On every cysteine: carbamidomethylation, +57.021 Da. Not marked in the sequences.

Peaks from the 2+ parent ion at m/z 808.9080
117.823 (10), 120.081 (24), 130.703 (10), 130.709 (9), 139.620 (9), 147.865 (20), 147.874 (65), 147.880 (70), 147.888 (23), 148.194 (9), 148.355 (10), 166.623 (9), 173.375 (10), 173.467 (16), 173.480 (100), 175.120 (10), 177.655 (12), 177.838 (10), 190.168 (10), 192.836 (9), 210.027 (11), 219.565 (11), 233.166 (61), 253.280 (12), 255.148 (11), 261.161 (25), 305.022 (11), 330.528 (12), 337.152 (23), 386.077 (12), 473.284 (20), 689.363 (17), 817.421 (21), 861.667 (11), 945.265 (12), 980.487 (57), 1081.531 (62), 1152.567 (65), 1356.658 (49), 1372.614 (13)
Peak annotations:
mz,ion
1152.567,y10
1081.531,y9
233.166,a2
980.487,y8
1356.658,y12
261.161,b2
120.081,F immonium
817.421,y7
473.284,y4
689.363,y6
175.120,y1
Putative peptide: FIGFATYQTDANLR (confidence 99%)
Calculated monoisotopic mass: 1615.7995 Da
Explained intensity: 43%
Bonds covered: 8 of 13
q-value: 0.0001
Protein: Phosphonate ABC transporter, permease protein (DVU_1935, Q72AQ7)
Position in protein: 197-210
Measured neutral mass: 1615.801 Da
Order not fixed by the main ion series: F1-I2, G3-F4, T9-D10, A11-L13

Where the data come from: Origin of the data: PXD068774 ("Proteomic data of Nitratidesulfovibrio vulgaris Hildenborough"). This one is from Nitratidesulfovibrio vulgaris str. Hildenborough. The study examines how the sulfonamide antibiotic sulfamethoxazole (SMX) affects the physiology and proteome of the sulfate-reducing bacterium Nitratidesulfovibrio vulgaris Hildenborough, which transforms SMX anaerobically. Triplicate cultures grown on hydrogen plus acetate with sulfate, with or without 100 µM SMX, and SMX cultures grown with lactate and sulfate were harvested in stationary phase for label-free shotgun proteomics. Conditions of this sample: strain: Hildenborough DSM 644; material: whole cell pellet; treatment: no sulfamethoxazole; dose: 0 µM; medium: hydrogen, acetate, sulfate; time: day 31, late stationary phase; extract: tryptic digest of crude extract. Protease: trypsin. The peptide ions were fragmented by HCD; the mass spectrometer was Orbitrap Fusion.